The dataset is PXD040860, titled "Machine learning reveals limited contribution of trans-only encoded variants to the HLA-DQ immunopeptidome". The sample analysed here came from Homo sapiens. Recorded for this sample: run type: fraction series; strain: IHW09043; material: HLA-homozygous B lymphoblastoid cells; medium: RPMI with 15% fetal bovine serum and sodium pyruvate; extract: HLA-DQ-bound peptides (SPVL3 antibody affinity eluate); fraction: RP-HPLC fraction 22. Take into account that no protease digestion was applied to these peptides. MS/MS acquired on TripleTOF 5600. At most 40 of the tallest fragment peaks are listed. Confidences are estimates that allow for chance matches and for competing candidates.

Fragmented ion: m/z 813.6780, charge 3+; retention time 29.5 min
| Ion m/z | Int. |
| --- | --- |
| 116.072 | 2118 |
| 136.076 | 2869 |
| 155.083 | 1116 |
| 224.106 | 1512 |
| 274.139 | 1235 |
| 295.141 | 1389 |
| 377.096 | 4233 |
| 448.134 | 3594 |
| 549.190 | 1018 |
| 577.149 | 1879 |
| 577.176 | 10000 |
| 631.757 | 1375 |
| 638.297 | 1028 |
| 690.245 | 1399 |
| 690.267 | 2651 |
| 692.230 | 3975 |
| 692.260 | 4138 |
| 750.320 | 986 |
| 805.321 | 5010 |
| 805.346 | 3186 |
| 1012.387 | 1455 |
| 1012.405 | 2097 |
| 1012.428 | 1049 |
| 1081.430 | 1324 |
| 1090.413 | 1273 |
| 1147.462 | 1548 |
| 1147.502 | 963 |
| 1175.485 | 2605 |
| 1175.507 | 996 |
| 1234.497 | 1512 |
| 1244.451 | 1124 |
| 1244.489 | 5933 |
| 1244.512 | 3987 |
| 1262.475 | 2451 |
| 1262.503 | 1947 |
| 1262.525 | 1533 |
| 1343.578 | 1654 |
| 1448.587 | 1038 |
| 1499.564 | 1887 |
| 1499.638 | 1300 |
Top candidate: QMASTSDELDPADQNELASTNDS (confidence 60%); or other (confidence 40%)
Neutral mass: 2438.012 Da
What each peak is: 1175.485: b11+ | 1343.578: y13-H2O+